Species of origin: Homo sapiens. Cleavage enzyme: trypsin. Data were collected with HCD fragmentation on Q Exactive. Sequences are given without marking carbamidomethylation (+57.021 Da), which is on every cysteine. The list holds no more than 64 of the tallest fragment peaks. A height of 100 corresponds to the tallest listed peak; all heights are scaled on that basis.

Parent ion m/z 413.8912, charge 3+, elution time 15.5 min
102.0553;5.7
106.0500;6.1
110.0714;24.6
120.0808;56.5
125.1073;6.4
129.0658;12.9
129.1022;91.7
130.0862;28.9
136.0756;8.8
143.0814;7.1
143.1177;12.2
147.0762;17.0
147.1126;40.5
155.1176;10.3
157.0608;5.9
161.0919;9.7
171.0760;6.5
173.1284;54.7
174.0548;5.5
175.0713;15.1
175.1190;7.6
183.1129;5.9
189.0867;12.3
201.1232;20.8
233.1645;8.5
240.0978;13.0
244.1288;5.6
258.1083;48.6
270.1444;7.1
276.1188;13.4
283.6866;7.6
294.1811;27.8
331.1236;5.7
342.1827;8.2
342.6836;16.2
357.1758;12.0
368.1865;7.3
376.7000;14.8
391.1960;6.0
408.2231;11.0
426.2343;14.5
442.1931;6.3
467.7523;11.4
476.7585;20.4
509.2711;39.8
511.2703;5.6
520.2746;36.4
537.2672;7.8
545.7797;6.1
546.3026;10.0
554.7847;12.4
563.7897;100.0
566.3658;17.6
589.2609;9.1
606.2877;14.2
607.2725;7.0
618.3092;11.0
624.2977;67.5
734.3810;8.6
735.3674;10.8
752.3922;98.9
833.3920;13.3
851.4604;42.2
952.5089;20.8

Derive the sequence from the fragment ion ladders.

The precursor's neutral mass is 1238.652 Da, given m/z 413.8912 and charge 3+.

y ladder, read from the C-terminal end, beginning with water plus a proton (19.018):
y1 147.1126: +128.0948 = K
y2 294.1811: +147.0685 = F
y3 408.2231: +114.0420 = N
y4 509.2711: +101.0480 = T
y5 624.2977: +115.0266 = D
y6 752.3922: +128.0945 = K
y7 851.4604: +99.0682 = V
y8 952.5089: +101.0485 = T
Last y -> MH+ (whole peptide): 287.15 = possibly M + R

That gives <gap 287.15>TVKDTNFK; these steps do not settle the rest.

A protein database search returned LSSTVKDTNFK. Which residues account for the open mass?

287.15 Da is LSS, whose residues add up to 287.148.
The peptide's calculated mass is 1238.651 Da.

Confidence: very high, 99%
Peak identities: y10++ at 563.7897, y6 at 752.3922, y1-H2O at 129.1022, y5 at 624.2977, imm(F) at 120.0808, a2 at 173.1284, int SST-H2O at 258.1083, y7 at 851.4604, y1 at 147.1126, y4 at 509.2711, y9++ at 520.2746, y1-NH3 at 130.0862, y2 at 294.1811, b2 at 201.1232, y8 at 952.5089, y8++ at 476.7585, int SS-CO at 147.0762, int SS at 175.0713, y6++ at 376.7000, y7++ at 426.2343, y5-H2O at 606.2877, int SST at 276.1188, y10-H2O++ at 554.7847, int ST at 189.0867, y8-H2O++ at 467.7523, y3 at 408.2231, y6-NH3 at 735.3674, int ST-CO at 161.0919, y6-H2O at 734.3810, y6-NH3++ at 368.1865, b3-H2O at 270.1444, y5-NH3 at 607.2725, int ST-H2O at 171.0760, y3-NH3 at 391.1960, int SS-H2O at 157.0608, b2-H2O at 183.1129, int DTN at 331.1236, y9-H2O++ at 511.2703, int KD at 244.1288